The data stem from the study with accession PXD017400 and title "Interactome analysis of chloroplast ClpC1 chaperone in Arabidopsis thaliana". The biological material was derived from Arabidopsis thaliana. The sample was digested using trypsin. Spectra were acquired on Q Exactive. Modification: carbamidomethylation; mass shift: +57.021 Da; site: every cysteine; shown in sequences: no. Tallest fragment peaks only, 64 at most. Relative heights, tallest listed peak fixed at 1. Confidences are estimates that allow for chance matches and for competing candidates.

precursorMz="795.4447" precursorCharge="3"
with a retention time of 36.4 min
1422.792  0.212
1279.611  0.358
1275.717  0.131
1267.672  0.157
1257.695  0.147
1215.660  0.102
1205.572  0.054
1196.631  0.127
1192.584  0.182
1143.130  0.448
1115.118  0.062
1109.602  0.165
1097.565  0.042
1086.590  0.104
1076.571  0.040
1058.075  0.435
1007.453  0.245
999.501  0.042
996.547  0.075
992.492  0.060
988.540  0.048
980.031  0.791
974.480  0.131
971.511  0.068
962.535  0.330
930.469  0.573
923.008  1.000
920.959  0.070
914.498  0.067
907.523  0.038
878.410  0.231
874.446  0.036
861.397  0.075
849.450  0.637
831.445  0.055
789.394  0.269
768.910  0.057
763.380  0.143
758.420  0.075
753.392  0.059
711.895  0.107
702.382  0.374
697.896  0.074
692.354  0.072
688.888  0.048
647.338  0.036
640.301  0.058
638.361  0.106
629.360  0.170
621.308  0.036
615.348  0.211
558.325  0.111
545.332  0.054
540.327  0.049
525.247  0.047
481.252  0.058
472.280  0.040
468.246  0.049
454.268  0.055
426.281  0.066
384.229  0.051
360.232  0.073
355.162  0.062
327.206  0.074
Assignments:
  558.325 y6
  615.348 y7 +G
  702.382 y8 +S
  849.450 y9 +F
  962.535 y10 +I
  1109.602 y11 +F
  1196.631 y12 +S
  1267.672 y13 +A
  923.008 y18++
  980.031 y19++ +N
  1058.075 y20++ +K(fo)
  1143.130 y22++ +GL
  1275.717 b12
  638.361 b12++
  1422.792 b13 +F
  711.895 b13++
  831.445 y9-H2O
  914.498 y18-NH3++
  971.511 y19-NH3++
  629.360 b12-H2O++
  327.206 internal-GLK(fo)
Best match: VGLK(fo)NPNRPIASFIFSGPTGVGK
How sure: strong
Molecular formula: C109H174N30O30
Calculated mass: 2383.3012 Da
Explained intensity: 58%
Bonds covered: 12 of 22
Measured neutral mass: 2383.312 Da